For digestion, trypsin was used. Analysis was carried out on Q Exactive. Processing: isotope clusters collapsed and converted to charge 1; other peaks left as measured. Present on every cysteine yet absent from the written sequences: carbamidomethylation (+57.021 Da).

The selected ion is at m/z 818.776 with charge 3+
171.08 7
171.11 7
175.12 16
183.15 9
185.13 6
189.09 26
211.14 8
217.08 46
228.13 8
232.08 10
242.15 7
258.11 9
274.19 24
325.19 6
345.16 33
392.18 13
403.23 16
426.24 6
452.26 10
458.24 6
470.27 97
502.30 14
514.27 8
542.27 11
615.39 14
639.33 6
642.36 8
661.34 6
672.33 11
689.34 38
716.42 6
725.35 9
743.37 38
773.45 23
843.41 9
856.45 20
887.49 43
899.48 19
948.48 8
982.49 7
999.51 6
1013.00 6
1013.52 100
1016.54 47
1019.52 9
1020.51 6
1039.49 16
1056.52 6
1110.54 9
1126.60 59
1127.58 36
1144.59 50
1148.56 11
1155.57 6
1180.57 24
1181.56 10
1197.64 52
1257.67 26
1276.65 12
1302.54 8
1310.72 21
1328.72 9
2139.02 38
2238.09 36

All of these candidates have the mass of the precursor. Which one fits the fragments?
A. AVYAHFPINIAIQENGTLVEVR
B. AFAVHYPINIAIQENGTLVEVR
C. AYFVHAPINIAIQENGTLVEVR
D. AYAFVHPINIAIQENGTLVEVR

AVYAHFPINIAIQENGTLVEVR, choice A. Per candidate, the matched b and y ions number 20 for A, 18 for B, 18 for C and 18 for D.

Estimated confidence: 99%
Peak labels: y1+ (175.12) | y2+ (274.19) | y3+ (403.23) | y4+ (502.30) | y5+ (615.39) | y6+ (716.42) | y7+ (773.45) | y8+ (887.49) | y9+ (1016.54) | y10+ (1144.59) | y11+ (1257.67) | y12+ (1328.72) | b2+ (171.11) | b5+ (542.27) | b6+ (689.34) | b8+ (899.48) | b9+ (1013.52) | b10+ (1126.60) | b11+ (1197.64) | b12+ (1310.72) | y9-NH3+ (999.51) | y10-NH3+ (1127.58) | PI-CO internal (183.15) | IA internal (185.13) | PI internal (211.14) | IN internal (228.13) | IQ internal (242.15) | QE internal (258.11) | PIN internal (325.19)